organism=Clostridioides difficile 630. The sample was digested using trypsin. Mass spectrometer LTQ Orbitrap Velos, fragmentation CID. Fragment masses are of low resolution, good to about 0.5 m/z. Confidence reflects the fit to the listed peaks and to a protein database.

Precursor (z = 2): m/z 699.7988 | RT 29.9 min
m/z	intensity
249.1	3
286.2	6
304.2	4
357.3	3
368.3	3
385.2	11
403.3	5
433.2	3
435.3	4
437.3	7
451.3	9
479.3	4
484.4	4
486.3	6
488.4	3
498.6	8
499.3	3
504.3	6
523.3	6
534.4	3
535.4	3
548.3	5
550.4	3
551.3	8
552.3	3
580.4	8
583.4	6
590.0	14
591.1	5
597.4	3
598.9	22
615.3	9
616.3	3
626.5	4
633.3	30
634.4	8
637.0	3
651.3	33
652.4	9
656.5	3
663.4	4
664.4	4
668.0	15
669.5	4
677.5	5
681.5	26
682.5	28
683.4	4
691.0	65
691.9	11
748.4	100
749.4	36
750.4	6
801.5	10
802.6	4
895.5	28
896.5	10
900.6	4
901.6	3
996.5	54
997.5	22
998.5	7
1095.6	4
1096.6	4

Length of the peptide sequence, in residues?
Number of residues: 12.

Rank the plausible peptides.
1) SDTVTM(+15.99)PTDEMR 0.99

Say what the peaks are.
748.4 = y6, 691.0 = precursor-18(2+), 996.5 = y8, 749.4 = y6+i, 651.3 = y5 or b6, 633.3 = b6-18 or y5-18, 895.5 = y7, 598.9 = y10(2+), 997.5 = y8+i, 590.0 = y10-18(2+), 385.2 = b4-18, 896.5 = y7+i, 504.3 = b5, 286.2 = b3-18, 486.3 = b5-18, 548.3 = y9(2+), 403.3 = b4, 435.3 = y3, 1095.6 = y9, 304.2 = b3, 656.5 = y11(2+), 550.4 = y4

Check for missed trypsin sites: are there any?
No site was missed.

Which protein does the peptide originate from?
Low specificity L-threonine aldolase (ltaE, Q182T0), residues 8 to 19.

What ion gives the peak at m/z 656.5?
It is y11(2+) at m/z 656.5: the last 11 residues (DTVTMPTDEMR), charge 2+.